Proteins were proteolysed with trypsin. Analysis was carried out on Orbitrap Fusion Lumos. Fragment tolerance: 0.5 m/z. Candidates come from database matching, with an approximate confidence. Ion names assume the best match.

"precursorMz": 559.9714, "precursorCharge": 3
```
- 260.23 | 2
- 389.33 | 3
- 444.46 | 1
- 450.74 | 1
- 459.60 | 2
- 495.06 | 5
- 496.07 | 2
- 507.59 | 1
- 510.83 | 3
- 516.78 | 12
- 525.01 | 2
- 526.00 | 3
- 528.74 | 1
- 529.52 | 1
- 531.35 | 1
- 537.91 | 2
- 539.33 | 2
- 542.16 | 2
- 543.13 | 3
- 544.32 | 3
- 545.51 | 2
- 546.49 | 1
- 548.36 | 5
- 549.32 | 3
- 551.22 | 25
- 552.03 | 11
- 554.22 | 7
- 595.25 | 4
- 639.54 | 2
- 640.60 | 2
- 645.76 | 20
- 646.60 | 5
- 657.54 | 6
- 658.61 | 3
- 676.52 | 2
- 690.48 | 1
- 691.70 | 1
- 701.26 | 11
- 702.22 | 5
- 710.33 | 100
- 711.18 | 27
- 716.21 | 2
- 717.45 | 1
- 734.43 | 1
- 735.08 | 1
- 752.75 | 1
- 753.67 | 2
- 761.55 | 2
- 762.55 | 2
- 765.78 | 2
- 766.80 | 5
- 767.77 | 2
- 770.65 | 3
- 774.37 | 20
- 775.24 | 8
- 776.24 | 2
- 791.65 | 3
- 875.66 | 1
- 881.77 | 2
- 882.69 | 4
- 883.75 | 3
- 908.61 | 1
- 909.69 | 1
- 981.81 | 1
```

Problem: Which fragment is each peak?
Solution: y6 (657.54), y7 +L (770.65), y9++ +AF (495.06), y12++ +TAE (645.76), y13++ +E (710.33), y14++ +K (774.37), y14+++ (516.78), b2 +MK (260.23), b3 +E (389.33), b7 (761.55), b13++ (716.21), b14++ +T (766.80), y10-NH3++ (551.22), y13-H2O++ (701.26), b5-NH3 (544.32), y6 iso1 (658.61)

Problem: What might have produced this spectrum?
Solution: MKETAEAFLGRPVTK, 99%

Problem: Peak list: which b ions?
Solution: b2, b3, b7, b13 and b14.

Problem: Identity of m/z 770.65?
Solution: That peak, m/z 770.65, is y7: the last 7 residues (LGRPVTK), charge 1+.

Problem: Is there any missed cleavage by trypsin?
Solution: 1: after K2.

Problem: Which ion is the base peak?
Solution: The annotation at m/z 710.33 is y13++, which stands for the last 13 residues (ETAEAFLGRPVTK), charge 2+.